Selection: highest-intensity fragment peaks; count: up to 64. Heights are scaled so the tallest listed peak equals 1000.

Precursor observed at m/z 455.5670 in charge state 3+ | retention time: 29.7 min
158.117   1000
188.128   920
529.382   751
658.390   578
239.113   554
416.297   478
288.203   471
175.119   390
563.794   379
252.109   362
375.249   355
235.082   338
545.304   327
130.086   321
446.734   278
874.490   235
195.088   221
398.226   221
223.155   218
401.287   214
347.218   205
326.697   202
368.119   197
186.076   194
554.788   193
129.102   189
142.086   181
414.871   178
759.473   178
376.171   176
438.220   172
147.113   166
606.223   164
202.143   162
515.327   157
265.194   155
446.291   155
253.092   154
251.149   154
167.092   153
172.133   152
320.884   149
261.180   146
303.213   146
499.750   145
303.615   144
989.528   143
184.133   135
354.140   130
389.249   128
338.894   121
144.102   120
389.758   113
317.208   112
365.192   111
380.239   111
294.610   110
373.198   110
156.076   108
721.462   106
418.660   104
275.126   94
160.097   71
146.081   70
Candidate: THHN[+0.9840]DTELIRK, very high
Modifications: deamidation on N4
Theoretical neutral mass: 1363.6844 Da
Precursor mass error: -3.8 ppm
Explained intensity: 34%
Precursor neutral mass: 1363.679 Da
Ions assigned:
129.102: y1-18
130.086: y1-17
147.113: y1
239.113: b2
265.194: y4(2+)
294.610: b5-18(2+)
303.213: y2
303.615: b5(2+)
354.140: b6(2+)
368.119: internal-HN[+0.9840]D
376.171: b3
380.239: y6(2+)
416.297: y3
418.660: b7(2+)
529.382: y4
554.788: y9-18(2+)
563.794: y9(2+)
606.223: b5
759.473: y6
874.490: y7
989.528: y8

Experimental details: The specimen is from Homo sapiens. Recorded for this sample: run type: fraction series; strain: HEK293; material: cells; dose: 250 µg peptide; fraction: 05. Peptides were produced with trypsin as the protease. The experiment used HCD for fragmentation.